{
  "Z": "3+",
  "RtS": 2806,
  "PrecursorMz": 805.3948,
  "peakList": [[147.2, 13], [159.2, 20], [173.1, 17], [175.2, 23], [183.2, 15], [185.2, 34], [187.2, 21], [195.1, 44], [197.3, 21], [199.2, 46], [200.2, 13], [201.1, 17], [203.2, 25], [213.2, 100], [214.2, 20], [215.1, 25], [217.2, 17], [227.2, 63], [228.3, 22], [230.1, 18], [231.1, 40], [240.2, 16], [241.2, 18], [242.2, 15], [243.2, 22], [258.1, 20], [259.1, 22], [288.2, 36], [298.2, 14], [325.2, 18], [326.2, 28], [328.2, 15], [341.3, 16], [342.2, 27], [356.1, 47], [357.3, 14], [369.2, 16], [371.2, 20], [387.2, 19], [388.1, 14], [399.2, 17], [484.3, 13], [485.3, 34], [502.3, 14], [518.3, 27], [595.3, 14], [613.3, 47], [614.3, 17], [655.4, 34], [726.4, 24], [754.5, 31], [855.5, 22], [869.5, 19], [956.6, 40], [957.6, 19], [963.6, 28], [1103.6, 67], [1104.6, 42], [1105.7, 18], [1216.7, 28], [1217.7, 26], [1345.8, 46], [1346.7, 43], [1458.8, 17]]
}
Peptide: ETIPEEEQIEIFSDVHTELR
Conf.: 99%
Monoisotopic mass: 2413.1649 Da | Cleavages seen: 11 of 19 | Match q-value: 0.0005 | Taxon: Apis mellifera | Order not fixed by the main ion series: E1-T2, I3-I9, T17-E18
Peak annotations: 175.2 y(1) | 288.2 y(2) | 518.3 y(4) | 655.4 y(5) | 328.2 y(5)²⁺ | 754.5 y(6) | 869.5 y(7) | 956.6 y(8) | 1103.6 y(9) | 1216.7 y(10) | 1345.8 y(11) | 231.1 b(2) | 399.2 y(3)-H2O | 213.2 b(2)-H2O | 326.2 b(3)-H2O | 203.2 a(2) | 1458.8 y(12) or b(12) | 957.6 y(8) iso1 | 1104.6 y(9) iso1 | 1217.7 y(10) iso1 | 1346.7 y(11) iso1

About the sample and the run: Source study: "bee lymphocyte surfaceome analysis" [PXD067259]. Source organism: Apis mellifera. Sample details: material: hemocytes; extract: cell-surface tryptic shaving peptides. The proteins underwent trypsin digestion. Tandem mass spectra were obtained on Orbitrap Exploris 240 by means of HCD fragmentation. Fragment tolerance: 0.5 m/z.